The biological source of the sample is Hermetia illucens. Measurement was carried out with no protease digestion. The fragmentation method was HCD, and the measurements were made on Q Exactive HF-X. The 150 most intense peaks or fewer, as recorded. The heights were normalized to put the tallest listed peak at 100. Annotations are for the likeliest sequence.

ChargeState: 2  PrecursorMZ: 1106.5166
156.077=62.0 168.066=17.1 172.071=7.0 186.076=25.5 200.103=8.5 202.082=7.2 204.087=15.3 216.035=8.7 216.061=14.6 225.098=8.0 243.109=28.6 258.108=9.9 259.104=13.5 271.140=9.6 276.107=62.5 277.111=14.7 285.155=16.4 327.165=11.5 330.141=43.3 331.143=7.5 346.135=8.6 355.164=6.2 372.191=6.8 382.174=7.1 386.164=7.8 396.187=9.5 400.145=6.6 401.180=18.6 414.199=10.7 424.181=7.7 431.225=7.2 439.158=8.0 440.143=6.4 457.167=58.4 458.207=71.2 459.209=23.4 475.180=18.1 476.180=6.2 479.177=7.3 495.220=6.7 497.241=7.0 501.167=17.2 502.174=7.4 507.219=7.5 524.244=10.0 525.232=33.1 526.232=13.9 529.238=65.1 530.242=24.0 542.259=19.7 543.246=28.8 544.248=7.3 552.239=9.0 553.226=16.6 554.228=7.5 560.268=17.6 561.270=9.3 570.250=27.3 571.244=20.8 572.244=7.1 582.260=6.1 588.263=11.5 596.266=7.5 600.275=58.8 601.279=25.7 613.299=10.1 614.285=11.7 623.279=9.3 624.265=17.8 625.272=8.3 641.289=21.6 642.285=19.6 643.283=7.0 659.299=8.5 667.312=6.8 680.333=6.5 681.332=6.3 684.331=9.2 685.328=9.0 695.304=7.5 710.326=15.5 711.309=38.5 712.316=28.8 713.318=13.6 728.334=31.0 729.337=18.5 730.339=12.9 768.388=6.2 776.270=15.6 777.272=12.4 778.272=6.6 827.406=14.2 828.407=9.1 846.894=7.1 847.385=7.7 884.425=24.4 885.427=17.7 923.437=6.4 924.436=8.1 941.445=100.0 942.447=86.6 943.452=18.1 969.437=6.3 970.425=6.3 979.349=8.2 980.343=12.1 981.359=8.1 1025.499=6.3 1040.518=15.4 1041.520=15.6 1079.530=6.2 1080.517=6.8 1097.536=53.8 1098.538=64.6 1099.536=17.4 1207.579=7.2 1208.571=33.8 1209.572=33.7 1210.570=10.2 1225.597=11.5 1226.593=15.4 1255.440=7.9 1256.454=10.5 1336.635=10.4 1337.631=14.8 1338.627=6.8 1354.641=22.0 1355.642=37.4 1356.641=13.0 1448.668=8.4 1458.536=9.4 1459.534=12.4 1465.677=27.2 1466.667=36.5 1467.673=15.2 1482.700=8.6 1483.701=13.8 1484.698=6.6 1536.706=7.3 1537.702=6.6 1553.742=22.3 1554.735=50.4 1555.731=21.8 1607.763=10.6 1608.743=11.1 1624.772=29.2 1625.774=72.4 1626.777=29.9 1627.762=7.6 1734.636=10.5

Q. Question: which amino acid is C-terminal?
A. Histidine, H.

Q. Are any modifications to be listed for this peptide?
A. Modifications to report: none.

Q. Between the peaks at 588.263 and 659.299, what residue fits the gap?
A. The distance between the peaks is 71.036, which fits the residue mass of alanine (A), 71.037.

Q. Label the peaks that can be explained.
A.
y1+ +H	156.077
y2+ +S	243.109
y3+ +S	330.141
y4+ +A	401.180
y5+ +G	458.207
y6+ +A	529.238
y7+ +A	600.275
y8+ +Q	728.334
y9+ +V	827.406
y10+ +G	884.425
y11+ +G	941.445
y12+ +V	1040.518
y13+ +G	1097.536
y14+ +Q	1225.597
y14++	613.299
y15+ +E	1354.641
y16+ +Q	1482.700
y17+ +A	1553.742
y18+ +A	1624.772
b5+	475.180
b6+ +I	588.263
b7+ +A	659.299
y2-H2O+	225.098
y7-H2O+	582.260
y8-H2O+	710.326
y8-NH3+	711.309
y11-H2O+	923.437
y13-H2O+	1079.530
y13-NH3+	1080.517
y14-H2O+	1207.579
y14-NH3+	1208.571
y15-H2O+	1336.635
y16-NH3+	1465.677
y17-NH3+	1536.706
y18-NH3+	1607.763
b4-H2O+	400.145
b5-H2O+	457.167
b6-H2O+	570.250
b6-NH3+	571.244
b7-H2O+	641.289
b10-H2O+	969.437
b10-NH3+	970.425
a6+	560.268
internal NG	172.071
internal AQ	200.103
internal SN	202.082
internal QE	258.108
internal SNG	259.104
internal AAQ	271.140
internal NGI	285.155
internal SSNG	346.135
internal SNGI	372.191
internal EQGV	414.199
y3+ 13C	331.143
y5+ 13C	459.209
b5+ 13C	476.180
y6+ 13C	530.242
a6+ 13C	561.270
b6-NH3+ 13C	572.244
y7+ 13C	601.279
y8-NH3+ 13C	712.316
y8-NH3+ 13C2	713.318
y8+ 13C	729.337
y8+ 13C2	730.339
y9+ 13C	828.407
y10+ 13C	885.427
y11+ 13C	942.447
y11+ 13C2	943.452
y12+ 13C	1041.520
y13+ 13C	1098.538
y13+ 13C2	1099.536
y14-NH3+ 13C	1209.572
y14-NH3+ 13C2	1210.570
y14+ 13C	1226.593
y15-H2O+ 13C	1337.631
y15-H2O+ 13C2	1338.627
y16+ 13C	1483.701
y16+ 13C2	1484.698
y17-NH3+ 13C	1537.702

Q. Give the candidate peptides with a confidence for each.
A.
#1 ESSNGIAAQEQGVGGVQAAGASSH: 0.99

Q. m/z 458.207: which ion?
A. Ion: y5+. m/z: 458.207. Corresponds to the last 5 residues (GASSH), charge 1+.

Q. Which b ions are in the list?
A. b5, b6 and b7.

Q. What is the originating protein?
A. Uncharacterized protein (HERILL_LOCUS5467, A0A7R8ULW8), residues 43 to 66.

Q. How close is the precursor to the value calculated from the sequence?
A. The m/z should be 1106.5149 in theory, so the error is +1.6 ppm.